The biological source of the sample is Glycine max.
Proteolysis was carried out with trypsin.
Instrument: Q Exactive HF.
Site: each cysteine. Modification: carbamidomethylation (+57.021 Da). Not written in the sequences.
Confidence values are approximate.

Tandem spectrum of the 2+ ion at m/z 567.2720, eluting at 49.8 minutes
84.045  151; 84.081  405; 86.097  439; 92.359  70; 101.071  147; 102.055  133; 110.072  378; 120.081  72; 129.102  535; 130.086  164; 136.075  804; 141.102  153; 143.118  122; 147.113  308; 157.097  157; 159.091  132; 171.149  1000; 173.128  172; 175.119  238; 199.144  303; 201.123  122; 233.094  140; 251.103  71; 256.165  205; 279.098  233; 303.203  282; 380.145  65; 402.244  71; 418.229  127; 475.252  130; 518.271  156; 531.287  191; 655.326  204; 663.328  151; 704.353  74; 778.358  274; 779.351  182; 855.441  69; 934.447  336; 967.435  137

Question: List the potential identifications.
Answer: YDTVHGQWK
P(correct): 0.99

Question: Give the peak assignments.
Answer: imm. Q-NH3 (84.045), imm. K-NH3 (84.081), imm. Q (101.071), imm. H (110.072), y(1)-H2O (129.102), y(1)-NH3 (130.086), imm. Y (136.075), y(1) (147.113), imm. W (159.091), a(2) (251.103), b(2) (279.098), b(3) (380.145), y(4) (518.271), y(5) (655.326), y(7) (855.441)

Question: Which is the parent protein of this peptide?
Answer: Glyceraldehyde-3-phosphate dehydrogenase (LOC100807342, C6TD56), residues 52 to 60; the same sequence is also encoded elsewhere (other genes: 1).

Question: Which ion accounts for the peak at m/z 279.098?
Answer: Peak m/z 279.098 -> b(2): the first 2 residues (YD), charge 1+.